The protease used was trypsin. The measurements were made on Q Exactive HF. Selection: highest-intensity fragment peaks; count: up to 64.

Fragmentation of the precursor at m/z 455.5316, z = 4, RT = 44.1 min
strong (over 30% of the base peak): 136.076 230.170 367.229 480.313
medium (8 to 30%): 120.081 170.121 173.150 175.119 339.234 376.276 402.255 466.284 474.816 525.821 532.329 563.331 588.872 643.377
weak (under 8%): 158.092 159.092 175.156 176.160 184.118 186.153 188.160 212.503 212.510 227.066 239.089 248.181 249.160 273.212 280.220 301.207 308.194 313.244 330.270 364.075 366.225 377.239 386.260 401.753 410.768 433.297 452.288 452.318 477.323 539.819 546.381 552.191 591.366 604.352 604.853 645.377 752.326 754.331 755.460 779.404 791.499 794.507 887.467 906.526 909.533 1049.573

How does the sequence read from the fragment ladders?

The 4+ precursor at m/z 455.5316 corresponds to a neutral mass of 1818.097 Da.

y ladder, starting at 19.018 for water plus a proton, read from the C-terminus:
y1 376.276: +357.258 = K(+229.16)
y2 477.323: +101.047 = T
y3 591.366: +114.043 = N
Last y ion to MH+: 1227.74 = residues not identified by this step

Reading from the N-terminal end, the b series starts at a proton (1.007):
b1 367.229: +366.222 = H with the terminal +229.16
b2 480.313: +113.084 = L/I
b3 643.377: +163.064 = Y

Between the cleavages of b 643.377 and y 591.366, by the precursor mass: 585.37 = residues not identified by this step

Combined: (tmt)-HLY[585.37]NTK(tmt). These steps give only the mass of each gap. Read L as L or I.

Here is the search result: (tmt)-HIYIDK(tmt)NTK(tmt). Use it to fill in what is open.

- IDK(tmt): calculated 585.369, observed 585.37
Whole peptide: calculated 1818.097 Da, measured 1818.097.

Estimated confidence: 99%
Annotated peaks: 376.276 y1, 477.323 y2, 591.366 y3, 474.816 y4^2+, 532.329 y5^2+, 588.872 y6^2+, 367.229 b1, 184.118 b1^2+, 480.313 b2, 643.377 b3, 339.234 a1, 452.318 a2, 136.076 immonium Y, 230.170 intact tag